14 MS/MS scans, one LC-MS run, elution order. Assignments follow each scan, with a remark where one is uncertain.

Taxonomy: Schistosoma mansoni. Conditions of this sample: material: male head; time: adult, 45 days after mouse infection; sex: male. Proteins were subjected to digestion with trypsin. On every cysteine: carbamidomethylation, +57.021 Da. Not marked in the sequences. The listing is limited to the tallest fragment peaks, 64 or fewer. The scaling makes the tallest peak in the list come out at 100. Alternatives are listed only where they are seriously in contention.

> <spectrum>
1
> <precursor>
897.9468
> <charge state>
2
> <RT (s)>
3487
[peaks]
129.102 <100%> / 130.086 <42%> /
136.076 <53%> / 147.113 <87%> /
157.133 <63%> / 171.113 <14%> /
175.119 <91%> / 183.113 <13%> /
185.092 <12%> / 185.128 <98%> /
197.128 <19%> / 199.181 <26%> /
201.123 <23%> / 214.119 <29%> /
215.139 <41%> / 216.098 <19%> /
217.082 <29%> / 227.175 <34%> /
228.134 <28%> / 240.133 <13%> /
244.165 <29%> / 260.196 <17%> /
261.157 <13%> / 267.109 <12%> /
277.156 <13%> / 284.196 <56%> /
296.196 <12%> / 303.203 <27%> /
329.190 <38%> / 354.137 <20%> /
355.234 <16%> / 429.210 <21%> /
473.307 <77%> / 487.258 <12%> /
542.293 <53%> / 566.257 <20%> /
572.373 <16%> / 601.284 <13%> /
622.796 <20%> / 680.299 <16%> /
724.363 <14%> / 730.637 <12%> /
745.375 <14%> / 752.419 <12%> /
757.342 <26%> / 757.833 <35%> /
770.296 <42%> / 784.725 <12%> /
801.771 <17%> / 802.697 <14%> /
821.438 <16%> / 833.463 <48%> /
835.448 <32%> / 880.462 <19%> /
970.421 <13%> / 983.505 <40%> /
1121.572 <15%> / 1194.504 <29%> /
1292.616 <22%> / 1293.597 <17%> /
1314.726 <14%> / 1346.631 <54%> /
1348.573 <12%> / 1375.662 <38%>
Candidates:
* AIVAM(+15.99)GDHNCHVGLGVK as its M+1 isotope (0.99)
Neutral mass: 1793.879 Da (M+1 peak)
Order taken from the database: A1-I2, G6-H8, N9-H11, G13-L14, G15-V16
Fragment assignments: y1-H2O = 129.10, b2 = 185.13, y1 = 147.11, y5 = 473.31, a2 = 157.13, b3 = 284.20, y1-NH3 = 130.09, y9 = 983.51, y13-CH4SO = 1375.66, GLG internal = 228.13, y3 = 303.20, y12 = 1292.62, y6 = 572.37, b4 = 355.23

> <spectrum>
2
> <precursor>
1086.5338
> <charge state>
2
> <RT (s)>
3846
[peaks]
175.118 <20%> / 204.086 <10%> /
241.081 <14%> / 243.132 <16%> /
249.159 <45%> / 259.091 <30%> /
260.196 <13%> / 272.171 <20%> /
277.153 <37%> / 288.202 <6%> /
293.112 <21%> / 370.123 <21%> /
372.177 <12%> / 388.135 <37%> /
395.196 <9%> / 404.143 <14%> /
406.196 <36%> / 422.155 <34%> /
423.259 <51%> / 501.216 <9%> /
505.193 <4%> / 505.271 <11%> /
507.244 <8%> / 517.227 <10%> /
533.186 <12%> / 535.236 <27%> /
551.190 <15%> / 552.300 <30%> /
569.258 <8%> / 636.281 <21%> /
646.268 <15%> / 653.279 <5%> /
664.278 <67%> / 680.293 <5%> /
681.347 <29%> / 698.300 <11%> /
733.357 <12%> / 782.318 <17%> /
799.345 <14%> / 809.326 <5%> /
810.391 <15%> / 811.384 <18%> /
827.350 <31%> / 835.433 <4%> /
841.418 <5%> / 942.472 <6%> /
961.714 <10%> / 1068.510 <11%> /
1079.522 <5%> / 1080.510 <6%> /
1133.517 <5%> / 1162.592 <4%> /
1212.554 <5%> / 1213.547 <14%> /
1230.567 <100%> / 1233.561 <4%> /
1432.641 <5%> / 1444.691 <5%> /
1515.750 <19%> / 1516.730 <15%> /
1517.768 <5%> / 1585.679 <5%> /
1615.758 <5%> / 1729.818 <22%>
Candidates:
* LGGSQPTSTLPPTSN(+0.98)NNSVGSR (0.80)
Neutral mass: 2171.053 Da
Fragment assignments: y12 = 1230.57, y17 = 1729.82, y1 = 175.12, b9-H2O = 811.38, y12-NH3 = 1213.55, y7 = 733.36, y5 = 505.27, y14 = 1444.69, y12-H2O = 1212.55, y16-NH3 = 1615.76, y11 = 1133.52

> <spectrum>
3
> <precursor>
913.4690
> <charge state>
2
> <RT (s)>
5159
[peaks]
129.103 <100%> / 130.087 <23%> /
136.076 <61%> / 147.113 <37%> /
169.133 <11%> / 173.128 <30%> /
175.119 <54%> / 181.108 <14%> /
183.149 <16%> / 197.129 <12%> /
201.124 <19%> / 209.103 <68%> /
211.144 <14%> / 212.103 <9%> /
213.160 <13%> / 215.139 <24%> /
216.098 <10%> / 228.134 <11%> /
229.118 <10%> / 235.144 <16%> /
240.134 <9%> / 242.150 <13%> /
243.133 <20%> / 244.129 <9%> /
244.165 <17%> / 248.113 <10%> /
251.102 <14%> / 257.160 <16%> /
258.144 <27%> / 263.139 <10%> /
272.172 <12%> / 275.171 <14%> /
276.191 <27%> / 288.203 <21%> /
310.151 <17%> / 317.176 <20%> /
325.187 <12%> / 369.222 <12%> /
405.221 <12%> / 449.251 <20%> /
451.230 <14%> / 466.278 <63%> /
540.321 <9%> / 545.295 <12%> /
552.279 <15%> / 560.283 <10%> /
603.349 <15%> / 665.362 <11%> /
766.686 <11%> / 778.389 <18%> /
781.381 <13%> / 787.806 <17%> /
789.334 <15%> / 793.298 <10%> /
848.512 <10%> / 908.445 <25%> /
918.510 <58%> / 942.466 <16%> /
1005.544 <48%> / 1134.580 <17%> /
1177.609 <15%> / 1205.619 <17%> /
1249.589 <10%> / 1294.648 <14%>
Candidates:
* HATIELDQLSN(+0.98)GSAIQK (0.90)
Neutral mass: 1824.923 Da
Order taken from the database: H1-A2, I4-E5, D7-Q8, L9-N11, G12-I15
Fragment assignments: y1-H2O = 129.10, b2 = 209.10, y1 = 147.11, y2-NH3 = 258.14, b8 = 908.45, y1-NH3 = 130.09, b3 = 310.15, y2-H2O = 257.16, b5 = 552.28, y6 = 603.35, y2 = 275.17, a2 = 181.11, y9-NH3^2+ = 451.23, b4-H2O = 405.22, b6 = 665.36, GSA internal = 216.10

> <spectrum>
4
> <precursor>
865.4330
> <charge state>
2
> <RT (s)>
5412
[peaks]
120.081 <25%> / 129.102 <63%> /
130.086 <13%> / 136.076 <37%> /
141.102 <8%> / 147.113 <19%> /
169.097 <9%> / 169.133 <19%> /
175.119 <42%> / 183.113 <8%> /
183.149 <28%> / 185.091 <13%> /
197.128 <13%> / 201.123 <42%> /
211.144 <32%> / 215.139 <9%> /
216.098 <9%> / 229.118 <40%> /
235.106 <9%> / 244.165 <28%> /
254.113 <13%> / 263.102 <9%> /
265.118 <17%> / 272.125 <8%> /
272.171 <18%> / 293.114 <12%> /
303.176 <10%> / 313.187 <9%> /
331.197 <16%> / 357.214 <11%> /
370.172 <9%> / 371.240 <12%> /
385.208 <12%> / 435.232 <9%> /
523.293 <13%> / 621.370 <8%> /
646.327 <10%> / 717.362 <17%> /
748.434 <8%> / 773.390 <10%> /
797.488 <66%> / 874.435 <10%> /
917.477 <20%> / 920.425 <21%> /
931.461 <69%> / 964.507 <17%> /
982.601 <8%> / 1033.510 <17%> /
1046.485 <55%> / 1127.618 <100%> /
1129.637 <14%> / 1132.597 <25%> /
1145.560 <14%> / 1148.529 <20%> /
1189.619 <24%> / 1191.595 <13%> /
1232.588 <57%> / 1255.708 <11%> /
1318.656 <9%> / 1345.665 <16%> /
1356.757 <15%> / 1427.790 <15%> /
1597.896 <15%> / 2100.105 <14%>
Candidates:
* SSPLISVN(+0.98)GTGGGIGEQR (0.99)
Neutral mass: 1728.851 Da
Order taken from the database: S1-P3, G11-E16
Fragment assignments: y10 = 931.46, y13 = 1232.59, y11 = 1046.49, y1 = 175.12, y14 = 1345.67, y12 = 1145.56, b3-H2O = 254.11, b4 = 385.21, a4 = 357.21, y8 = 773.39, y2 = 303.18, y9 = 874.44, GTG internal = 216.10, b3 = 272.13

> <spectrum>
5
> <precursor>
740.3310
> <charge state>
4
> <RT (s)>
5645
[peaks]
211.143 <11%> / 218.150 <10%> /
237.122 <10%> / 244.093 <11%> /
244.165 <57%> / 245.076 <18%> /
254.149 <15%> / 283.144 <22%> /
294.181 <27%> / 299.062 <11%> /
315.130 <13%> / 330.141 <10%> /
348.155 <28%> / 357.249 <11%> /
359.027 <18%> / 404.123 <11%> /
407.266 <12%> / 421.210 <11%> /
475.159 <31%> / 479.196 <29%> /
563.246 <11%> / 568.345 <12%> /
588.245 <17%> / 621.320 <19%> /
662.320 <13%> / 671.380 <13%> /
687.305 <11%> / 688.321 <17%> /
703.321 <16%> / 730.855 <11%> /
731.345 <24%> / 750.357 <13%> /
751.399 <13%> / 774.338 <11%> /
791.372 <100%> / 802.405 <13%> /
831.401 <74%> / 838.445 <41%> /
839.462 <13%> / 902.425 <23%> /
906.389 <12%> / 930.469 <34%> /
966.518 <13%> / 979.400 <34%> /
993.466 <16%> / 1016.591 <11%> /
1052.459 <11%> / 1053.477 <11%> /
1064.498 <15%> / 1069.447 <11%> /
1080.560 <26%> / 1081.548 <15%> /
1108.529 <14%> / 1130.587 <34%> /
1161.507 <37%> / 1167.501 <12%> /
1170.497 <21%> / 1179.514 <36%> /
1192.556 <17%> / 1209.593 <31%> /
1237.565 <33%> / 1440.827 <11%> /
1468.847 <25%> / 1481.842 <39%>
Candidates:
* TTYPIDETMVHNGPPHDSNYGYSYAK as its M+1 isotope (0.40)
* TTYPIDETMVHN(+0.98)GPPHDSNYGYSYAK (0.20)
Neutral mass: 2957.295 Da (M+1 peak)
Fragment assignments, assuming the first: b3-H2O = 348.16, y6 = 688.32, y10 = 1167.50, b9 = 1052.46, y2 = 218.15

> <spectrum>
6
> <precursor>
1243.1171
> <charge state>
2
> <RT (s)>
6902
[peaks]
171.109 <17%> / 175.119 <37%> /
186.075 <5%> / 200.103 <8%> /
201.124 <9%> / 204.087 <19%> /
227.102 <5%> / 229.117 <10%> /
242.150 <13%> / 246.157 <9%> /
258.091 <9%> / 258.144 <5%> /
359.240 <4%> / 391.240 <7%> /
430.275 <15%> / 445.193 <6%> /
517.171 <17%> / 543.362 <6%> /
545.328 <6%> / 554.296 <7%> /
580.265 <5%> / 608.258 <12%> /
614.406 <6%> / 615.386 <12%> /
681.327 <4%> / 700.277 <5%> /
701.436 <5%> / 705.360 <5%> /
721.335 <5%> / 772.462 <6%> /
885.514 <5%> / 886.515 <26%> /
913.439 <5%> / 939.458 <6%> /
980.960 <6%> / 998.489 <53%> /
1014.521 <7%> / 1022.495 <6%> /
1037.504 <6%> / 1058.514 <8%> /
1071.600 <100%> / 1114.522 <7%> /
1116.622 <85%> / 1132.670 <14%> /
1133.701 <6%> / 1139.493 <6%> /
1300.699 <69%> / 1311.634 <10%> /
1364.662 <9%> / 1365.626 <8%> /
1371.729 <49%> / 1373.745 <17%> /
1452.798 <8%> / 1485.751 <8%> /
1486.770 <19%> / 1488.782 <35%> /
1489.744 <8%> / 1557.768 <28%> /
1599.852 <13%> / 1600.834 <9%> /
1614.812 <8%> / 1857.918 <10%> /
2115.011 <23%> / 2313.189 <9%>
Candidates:
* GIAQPCGSDLN(+0.98)AGGNSVNASAIALAR (0.85)
Neutral mass: 2484.220 Da
Order taken from the database: G1-I2, P5-D9, G13-V17
Fragment assignments: y14 = 1300.70, y15 = 1371.73, y1 = 175.12, y9 = 886.52, y16 = 1486.77, b2 = 171.11, PCGSD internal = 517.17, y4 = 430.28, y17 = 1599.85, b3 = 242.15, y2 = 246.16, y22^2+ = 1058.51, y8 = 772.46, y6 = 614.41, y5 = 543.36, y7 = 701.44, y3 = 359.24

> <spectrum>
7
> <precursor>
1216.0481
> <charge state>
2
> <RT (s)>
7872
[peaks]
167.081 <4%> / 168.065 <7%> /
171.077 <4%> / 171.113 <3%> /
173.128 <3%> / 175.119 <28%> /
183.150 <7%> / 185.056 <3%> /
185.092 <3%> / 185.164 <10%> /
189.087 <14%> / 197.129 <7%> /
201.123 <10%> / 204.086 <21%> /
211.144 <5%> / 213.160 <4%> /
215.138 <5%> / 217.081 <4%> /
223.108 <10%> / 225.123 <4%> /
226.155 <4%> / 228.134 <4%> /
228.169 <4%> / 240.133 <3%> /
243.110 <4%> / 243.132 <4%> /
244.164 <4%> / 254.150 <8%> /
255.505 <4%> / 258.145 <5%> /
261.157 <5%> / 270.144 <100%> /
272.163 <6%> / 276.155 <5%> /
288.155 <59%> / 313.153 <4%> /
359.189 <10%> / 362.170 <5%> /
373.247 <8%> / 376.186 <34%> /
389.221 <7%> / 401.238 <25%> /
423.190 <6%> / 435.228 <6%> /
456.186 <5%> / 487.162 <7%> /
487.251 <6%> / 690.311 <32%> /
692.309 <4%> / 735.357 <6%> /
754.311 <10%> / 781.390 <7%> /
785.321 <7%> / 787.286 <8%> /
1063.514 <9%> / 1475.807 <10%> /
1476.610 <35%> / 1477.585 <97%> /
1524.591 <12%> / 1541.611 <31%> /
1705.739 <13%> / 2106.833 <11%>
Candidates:
* STVIFDVKPWGDDTDMAEM(+15.99)EK as its M+1 isotope (0.85)
* STVIFDVKPWGDDTDM(+15.99)AEMEK as its M+1 isotope (0.05)
Neutral mass: 2430.082 Da (M+1 peak)
Order taken from the database: S1-T2, F5-D15, M16-E18, E20-K21
Fragment assignments, assuming the first: b3-H2O = 270.14, b3 = 288.16, IFD internal = 376.19, y6-CH4SO = 690.31, b4 = 401.24, b2 = 189.09, y6 = 754.31, y3-CH4SO = 359.19, a4 = 373.25, y3 = 423.19, y2 = 276.16, PWGD internal = 456.19, y2-H2O = 258.15, FDV internal = 362.17, b2-H2O = 171.08

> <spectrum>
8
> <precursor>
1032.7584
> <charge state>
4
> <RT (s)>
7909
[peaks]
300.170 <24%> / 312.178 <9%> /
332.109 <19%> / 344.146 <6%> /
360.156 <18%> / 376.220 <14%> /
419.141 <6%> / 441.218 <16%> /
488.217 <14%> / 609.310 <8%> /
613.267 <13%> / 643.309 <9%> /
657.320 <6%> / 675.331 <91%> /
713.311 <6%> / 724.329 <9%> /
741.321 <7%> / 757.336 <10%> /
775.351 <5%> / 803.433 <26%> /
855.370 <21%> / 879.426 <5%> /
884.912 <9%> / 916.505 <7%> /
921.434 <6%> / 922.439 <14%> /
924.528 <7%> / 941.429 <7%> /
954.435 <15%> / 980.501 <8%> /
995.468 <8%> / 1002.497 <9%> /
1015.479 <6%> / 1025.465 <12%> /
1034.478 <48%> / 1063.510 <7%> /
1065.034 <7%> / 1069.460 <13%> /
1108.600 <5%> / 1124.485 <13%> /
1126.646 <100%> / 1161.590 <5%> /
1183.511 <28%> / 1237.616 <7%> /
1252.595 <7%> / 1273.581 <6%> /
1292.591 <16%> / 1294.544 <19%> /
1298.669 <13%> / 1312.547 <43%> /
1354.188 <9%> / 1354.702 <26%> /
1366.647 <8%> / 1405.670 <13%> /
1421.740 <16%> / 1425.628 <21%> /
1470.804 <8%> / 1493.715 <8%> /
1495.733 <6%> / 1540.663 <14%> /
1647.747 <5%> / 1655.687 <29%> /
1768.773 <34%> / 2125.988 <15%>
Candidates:
* SDESPFDQWTVKPSPEHDSFQVIESKPLLKPSDTAGK as its M+1 isotope (0.55)
* SDESPFDQWTVKPSPEHDSFQ(+0.98)VIESKPLLKPSDTAGK (0.20)
* SDESPFDQ(+0.98)WTVKPSPEHDSFQVIESKPLLKPSDTAGK (0.10)
Neutral mass: 4127.004 Da (M+1 peak)
Fragment assignments, assuming the first: y11 = 1126.65, y7 = 675.33, y8 = 803.43, b3 = 332.11, PFD internal = 360.16, PFDQ internal = 488.22, y4 = 376.22, y25^2+ = 1354.19, y14 = 1470.80, y9 = 916.51, b4 = 419.14, y7-H2O = 657.32

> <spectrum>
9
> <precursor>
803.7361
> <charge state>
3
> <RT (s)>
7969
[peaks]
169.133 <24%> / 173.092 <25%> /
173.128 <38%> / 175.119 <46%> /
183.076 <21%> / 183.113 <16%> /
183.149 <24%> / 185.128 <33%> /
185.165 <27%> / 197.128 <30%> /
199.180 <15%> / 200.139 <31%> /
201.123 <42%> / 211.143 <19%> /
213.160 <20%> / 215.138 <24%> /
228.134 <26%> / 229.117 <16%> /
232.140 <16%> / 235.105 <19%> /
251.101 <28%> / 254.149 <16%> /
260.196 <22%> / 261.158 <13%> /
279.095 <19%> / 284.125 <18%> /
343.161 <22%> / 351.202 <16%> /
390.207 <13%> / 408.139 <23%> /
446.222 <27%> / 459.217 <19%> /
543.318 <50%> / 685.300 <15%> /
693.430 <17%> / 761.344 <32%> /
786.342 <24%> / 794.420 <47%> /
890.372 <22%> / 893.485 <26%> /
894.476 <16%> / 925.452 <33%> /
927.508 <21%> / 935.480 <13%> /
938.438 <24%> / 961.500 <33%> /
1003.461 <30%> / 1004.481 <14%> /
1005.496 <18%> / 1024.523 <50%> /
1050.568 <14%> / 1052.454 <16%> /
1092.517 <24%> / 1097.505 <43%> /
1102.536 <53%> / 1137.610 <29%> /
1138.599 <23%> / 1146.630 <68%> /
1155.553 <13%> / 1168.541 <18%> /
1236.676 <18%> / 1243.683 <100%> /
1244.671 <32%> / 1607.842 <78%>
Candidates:
* EHPAQM(+15.99)NLDLPPGVVFTNLSGR as its M+1 isotope (0.70)
Neutral mass: 2408.186 Da (M+1 peak)
Fragment assignments: y12 = 1243.68, y11 = 1146.63, y7 = 794.42, y1 = 175.12, y8 = 893.49, y2 = 232.14, b9 = 1052.45

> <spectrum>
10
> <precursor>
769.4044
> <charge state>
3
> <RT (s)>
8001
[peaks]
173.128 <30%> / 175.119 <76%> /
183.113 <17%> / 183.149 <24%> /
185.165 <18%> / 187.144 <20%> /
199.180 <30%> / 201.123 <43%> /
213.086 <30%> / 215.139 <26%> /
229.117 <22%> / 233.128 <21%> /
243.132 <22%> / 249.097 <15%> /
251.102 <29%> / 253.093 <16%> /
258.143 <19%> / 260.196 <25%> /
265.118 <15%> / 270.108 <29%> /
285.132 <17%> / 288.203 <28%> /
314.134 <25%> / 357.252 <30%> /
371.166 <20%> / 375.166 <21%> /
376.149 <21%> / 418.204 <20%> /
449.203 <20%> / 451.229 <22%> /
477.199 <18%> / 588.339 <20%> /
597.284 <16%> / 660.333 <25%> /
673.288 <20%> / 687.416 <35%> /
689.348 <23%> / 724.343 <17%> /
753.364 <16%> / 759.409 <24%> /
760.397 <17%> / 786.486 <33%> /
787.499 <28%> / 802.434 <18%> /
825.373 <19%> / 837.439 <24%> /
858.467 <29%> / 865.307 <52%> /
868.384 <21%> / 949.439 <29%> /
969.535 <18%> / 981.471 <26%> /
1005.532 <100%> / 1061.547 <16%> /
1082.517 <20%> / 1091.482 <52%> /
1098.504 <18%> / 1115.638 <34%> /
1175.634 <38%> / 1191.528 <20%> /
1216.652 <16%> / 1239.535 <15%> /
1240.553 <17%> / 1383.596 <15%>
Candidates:
* ILHDWCHEVPYNVLATPLK as its M+1 isotope (0.30)
Neutral mass: 2305.191 Da (M+1 peak)
Fragment assignments: b8 = 1091.48, y10 = 1115.64, y3 = 357.25, a2 = 199.18, y2 = 260.20, b6 = 825.37

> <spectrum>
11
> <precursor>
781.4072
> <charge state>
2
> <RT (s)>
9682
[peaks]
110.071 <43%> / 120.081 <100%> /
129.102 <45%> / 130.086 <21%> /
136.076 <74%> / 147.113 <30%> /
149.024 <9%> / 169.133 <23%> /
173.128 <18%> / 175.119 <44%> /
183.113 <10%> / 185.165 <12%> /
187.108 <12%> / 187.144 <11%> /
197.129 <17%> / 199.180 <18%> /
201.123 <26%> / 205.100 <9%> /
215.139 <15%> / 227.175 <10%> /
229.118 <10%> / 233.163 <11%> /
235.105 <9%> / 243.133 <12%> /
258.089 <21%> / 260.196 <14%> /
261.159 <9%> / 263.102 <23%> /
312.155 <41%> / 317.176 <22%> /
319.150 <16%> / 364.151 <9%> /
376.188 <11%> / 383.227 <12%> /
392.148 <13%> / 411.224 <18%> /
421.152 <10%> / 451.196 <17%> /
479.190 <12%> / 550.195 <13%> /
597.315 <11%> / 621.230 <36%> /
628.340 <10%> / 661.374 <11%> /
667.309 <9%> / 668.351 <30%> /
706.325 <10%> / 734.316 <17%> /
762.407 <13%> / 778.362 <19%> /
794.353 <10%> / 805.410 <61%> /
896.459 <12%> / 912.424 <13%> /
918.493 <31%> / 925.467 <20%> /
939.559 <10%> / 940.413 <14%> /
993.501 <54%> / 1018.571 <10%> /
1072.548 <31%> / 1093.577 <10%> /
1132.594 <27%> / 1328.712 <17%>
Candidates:
* MTPVDVLHAFQFR as its M+1 isotope (0.99)
Neutral mass: 1560.800 Da (M+1 peak)
Order taken from the database: M1-T2, P3-V4, D5-V6, F10-F12
Fragment assignments: imm(F) = 120.08, y6 = 805.41, y1 = 175.12, imm(H) = 110.07, PVD internal = 312.16, y7 = 918.49, y5 = 668.35, y9 = 1132.59, PVDV internal = 411.22, y11 = 1328.71, y4 = 597.32, a2 = 205.10

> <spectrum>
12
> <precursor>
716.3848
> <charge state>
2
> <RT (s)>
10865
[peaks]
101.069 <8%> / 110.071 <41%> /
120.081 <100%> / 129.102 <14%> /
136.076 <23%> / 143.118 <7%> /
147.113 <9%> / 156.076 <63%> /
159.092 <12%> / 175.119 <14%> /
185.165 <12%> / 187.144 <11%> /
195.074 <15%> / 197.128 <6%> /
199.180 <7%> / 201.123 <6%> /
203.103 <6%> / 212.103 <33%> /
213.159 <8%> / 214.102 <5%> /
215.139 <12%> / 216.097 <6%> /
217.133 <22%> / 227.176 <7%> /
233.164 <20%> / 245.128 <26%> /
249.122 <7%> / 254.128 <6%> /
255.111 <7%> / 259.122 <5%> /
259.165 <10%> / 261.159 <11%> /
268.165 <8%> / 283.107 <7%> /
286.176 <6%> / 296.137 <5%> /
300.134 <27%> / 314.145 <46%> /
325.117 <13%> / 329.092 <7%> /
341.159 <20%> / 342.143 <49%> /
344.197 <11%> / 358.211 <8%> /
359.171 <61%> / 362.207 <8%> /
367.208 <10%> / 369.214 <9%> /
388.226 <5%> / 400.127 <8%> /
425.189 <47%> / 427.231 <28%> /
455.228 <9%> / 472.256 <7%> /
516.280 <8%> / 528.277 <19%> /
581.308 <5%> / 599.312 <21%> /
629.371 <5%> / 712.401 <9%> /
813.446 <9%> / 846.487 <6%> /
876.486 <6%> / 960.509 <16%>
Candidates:
* NPFIFTIATLTGH (0.99)
Neutral mass: 1430.755 Da
Order taken from the database: N1-P2, T11-G12
Fragment assignments: imm(F) = 120.08, y1 = 156.08, b3 = 359.17, b3-NH3 = 342.14, y3 = 314.15, imm(H) = 110.07, b2 = 212.10, y4 = 427.23, PF internal = 245.13, PF-CO internal = 217.13, y6 = 599.31, b3-H2O = 341.16, FI-CO internal = 233.16, y5 = 528.28, y9 = 960.51, b2-NH3 = 195.07, TI internal = 215.14, IFT-H2O internal = 344.20, FI internal = 261.16, TI-CO internal = 187.14, y7 = 712.40, y8 = 813.45, b4-NH3 = 455.23, PFI internal = 358.21, TIA-H2O internal = 268.17, IFT internal = 362.21, FT internal = 249.12, b4 = 472.26, TIA internal = 286.18, TI-H2O internal = 197.13, y6-H2O = 581.31, y3-H2O = 296.14

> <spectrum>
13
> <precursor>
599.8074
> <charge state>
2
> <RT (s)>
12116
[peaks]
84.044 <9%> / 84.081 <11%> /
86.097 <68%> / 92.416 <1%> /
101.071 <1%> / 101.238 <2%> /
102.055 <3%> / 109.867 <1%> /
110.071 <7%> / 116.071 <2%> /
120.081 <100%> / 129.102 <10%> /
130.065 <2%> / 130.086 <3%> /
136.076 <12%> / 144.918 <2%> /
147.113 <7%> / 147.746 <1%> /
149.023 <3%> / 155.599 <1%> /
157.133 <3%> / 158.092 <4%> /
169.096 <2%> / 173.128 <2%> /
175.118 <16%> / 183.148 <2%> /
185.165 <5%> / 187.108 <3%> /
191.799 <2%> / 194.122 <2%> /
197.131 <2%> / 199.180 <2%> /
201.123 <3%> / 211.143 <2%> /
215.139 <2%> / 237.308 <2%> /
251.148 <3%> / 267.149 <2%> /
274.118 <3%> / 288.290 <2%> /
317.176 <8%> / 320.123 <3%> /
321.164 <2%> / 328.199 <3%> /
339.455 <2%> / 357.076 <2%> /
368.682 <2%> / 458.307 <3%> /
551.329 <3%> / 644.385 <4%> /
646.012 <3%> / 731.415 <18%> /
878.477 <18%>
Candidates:
* DGFFSWLLGR as its M+1 isotope (0.99)
Neutral mass: 1197.600 Da (M+1 peak)
Order taken from the database: D1-F3, L7-G9
Fragment assignments: imm(F) = 120.08, imm(L/I) = 86.10, y6 = 731.42, y7 = 878.48, y1 = 175.12, y5 = 644.39, y1-NH3 = 158.09, y4 = 458.31, b3 = 320.12, y3-NH3 = 328.20, SW internal = 274.12

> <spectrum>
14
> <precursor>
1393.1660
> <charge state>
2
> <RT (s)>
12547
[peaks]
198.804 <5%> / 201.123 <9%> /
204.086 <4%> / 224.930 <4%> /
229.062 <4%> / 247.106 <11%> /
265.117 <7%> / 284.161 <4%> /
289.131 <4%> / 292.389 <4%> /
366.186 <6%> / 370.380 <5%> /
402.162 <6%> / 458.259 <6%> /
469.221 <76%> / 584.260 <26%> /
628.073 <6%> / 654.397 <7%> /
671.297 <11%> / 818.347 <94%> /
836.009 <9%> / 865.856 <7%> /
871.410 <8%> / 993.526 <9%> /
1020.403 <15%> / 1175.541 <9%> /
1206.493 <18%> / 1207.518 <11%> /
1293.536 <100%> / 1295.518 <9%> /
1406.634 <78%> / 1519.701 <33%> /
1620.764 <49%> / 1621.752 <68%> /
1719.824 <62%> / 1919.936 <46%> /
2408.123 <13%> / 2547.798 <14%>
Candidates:
* YTLSN(+0.98)GQTSIVTIISSVSDYADYMR (0.85)
Neutral mass: 2784.317 Da
Order taken from the database: Y1-T2, S4-T8, S9-I10, S16-V17, S18-D19, Y20-D22, Y23-R25
Fragment assignments: y11 = 1293.54, y6 = 818.35, y12 = 1406.63, y3 = 469.22, y15 = 1719.82, y14 = 1620.76, y17 = 1919.94, y13 = 1519.70, y10 = 1206.49, y8 = 1020.40, y22 = 2408.12, b2-H2O = 247.11, LS internal = 201.12, b2 = 265.12, N(+0.98)GQT internal = 402.16, y2-NH3 = 289.13